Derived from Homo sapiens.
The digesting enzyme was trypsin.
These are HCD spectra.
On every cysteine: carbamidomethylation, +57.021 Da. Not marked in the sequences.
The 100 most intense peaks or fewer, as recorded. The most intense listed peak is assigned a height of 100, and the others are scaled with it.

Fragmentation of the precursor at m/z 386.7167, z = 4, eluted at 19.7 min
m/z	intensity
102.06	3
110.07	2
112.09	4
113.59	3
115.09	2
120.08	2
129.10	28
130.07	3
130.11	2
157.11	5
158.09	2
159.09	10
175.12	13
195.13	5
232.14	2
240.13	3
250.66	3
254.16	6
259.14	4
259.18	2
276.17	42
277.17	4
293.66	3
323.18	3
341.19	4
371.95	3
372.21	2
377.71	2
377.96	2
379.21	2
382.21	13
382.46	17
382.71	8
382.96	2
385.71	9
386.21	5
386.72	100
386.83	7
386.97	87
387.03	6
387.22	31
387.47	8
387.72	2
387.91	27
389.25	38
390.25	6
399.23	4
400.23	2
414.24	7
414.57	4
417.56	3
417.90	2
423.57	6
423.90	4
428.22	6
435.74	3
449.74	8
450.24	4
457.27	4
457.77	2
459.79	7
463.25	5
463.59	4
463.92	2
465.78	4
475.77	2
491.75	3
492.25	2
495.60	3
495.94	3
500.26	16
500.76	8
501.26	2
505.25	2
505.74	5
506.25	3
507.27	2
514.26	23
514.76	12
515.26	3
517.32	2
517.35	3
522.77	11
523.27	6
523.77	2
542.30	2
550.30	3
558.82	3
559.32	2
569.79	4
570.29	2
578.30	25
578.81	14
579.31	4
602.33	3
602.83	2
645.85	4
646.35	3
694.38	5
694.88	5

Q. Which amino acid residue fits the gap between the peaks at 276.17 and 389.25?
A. The gap amounts to 113.08; the matching residue is leucine or isoleucine (L/I) at residue mass 113.08.

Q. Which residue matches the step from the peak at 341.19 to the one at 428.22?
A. Gap of 87.03 observed, consistent with residue mass 87.03 for serine (S).

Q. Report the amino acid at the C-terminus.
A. R, arginine.

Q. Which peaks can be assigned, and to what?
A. y1 (175.12), y2 (276.17), y3 (389.25), y3++ (195.13), y4 (517.35), y4++ (259.18), y7++ (465.78), y8++ (558.82), y9++ (602.33), y10++ (645.85), y11++ (694.38), y11+++ (463.25), b2 (254.16), b3 (341.19), b4 (428.22), b7++ (449.74), b8++ (514.26), b9++ (578.30), b10+++ (423.57), y1-H2O (157.11), y1-NH3 (158.09), y2-NH3 (259.14), y4-NH3++ (250.66), y6-NH3++ (379.21), y7-NH3++ (457.27), y8-NH3++ (550.30), b3-H2O (323.18), b8-H2O++ (505.25), b8-NH3++ (505.74), b9-NH3++ (569.79), a4 (400.23), parent-H2O++++ (382.21), parent-NH3++++ (382.46), parent++++ (386.72), internal-RQEK (542.30), immonium E (102.06), immonium R-NH3 (112.09), immonium W (159.09), y2 isotope (277.17), parent-NH3++++ isotope (382.71), parent-NH3++++ 2nd isotope (382.96), parent++++ isotope (386.97), parent++++ 2nd isotope (387.22), parent++++ 3rd isotope (387.47), y3 isotope (390.25), b10+++ isotope (423.90), b7++ isotope (450.24), y7-NH3++ isotope (457.77), y11+++ isotope (463.59), y11+++ 2nd isotope (463.92), b8-NH3++ isotope (506.25), b8++ isotope (514.76), b8++ 2nd isotope (515.26), y8++ isotope (559.32), b9-NH3++ isotope (570.29), b9++ isotope (578.81), b9++ 2nd isotope (579.31), y9++ isotope (602.83), y10++ isotope (646.35), y11++ isotope (694.88)

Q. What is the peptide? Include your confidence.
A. RPSSWRQEKITR
Conf.: 99%
Also possible: none